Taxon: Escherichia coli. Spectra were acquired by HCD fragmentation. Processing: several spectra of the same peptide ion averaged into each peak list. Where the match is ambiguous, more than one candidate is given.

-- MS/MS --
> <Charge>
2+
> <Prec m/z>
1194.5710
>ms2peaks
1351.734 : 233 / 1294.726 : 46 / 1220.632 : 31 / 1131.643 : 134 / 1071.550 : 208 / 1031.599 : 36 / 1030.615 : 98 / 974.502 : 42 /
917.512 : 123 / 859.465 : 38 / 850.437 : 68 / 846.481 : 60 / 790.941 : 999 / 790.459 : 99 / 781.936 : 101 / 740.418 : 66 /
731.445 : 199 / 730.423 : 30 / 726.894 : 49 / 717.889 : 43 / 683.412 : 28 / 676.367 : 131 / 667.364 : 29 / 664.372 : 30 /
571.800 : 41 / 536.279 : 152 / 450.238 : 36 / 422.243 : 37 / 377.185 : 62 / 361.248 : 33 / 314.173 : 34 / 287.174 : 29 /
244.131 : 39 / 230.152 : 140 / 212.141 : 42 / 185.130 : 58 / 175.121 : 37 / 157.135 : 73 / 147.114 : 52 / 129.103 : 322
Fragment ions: y1 at 175.121 | y6 at 730.423 | y7 at 859.465 | y8 at 974.502 | y9 at 1071.550 | y10(2+) at 571.800 | b2 at 185.130 | b6 at 683.412 | a2 at 157.135
Leading candidate: AIQKELGEM(+15.99)DDAPDENEALKR
Chance of being right: 0.90
Other candidates: none close
PTMs: oxidation on M9
Molecular formula: C98H162N28O39S
Calculated mass: 2387.1275 Da
Share of listed intensity explained: 13%